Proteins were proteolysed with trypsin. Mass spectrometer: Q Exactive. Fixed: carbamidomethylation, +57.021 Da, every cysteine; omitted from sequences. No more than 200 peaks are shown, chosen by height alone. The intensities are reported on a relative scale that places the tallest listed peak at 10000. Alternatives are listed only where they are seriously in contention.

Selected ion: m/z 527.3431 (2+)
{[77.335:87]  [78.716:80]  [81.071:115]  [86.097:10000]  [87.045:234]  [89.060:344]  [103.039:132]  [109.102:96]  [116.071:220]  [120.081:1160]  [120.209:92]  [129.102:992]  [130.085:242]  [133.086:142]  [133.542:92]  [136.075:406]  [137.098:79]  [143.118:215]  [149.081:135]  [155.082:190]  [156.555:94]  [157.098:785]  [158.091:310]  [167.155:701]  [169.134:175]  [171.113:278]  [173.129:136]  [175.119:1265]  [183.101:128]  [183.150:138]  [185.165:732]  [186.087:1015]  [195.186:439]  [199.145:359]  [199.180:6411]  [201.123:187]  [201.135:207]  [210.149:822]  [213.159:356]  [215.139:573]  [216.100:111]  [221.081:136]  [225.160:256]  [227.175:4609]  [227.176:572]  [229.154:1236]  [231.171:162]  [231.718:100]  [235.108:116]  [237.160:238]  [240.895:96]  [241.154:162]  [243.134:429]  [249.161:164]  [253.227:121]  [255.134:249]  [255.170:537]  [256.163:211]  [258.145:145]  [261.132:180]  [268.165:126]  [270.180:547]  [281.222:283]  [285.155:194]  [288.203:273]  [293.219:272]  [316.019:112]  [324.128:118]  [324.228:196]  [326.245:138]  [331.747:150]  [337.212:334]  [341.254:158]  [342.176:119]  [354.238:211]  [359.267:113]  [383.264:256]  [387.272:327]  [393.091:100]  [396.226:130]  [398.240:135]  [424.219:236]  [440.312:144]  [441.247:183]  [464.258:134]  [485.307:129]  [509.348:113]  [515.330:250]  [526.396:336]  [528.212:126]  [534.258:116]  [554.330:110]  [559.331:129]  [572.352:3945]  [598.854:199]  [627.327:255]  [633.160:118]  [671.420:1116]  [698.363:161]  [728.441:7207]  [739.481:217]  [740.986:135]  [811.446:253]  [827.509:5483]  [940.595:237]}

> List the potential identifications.
LLVGVGQVLR, probability 99%

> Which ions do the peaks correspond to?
{"175.119": "y1", "288.203": "y2", "387.272": "y3", "515.330": "y4", "572.352": "y5", "671.420": "y6", "728.441": "y7", "827.509": "y8", "940.595": "y9", "227.175": "b2", "326.245": "b3", "383.264": "b4", "158.091": "y1-NH3", "199.180": "a2", "129.102": "internal-VG-CO", "157.098": "internal-VG", "185.165": "internal-LV-CO", "186.087": "internal-GQ", "213.159": "internal-LV", "256.163": "internal-VGV", "270.180": "internal-LVG", "285.155": "internal-VGQ", "342.176": "internal-GVGQ", "398.240": "internal-GQVL", "86.097": "imm(L/I)"}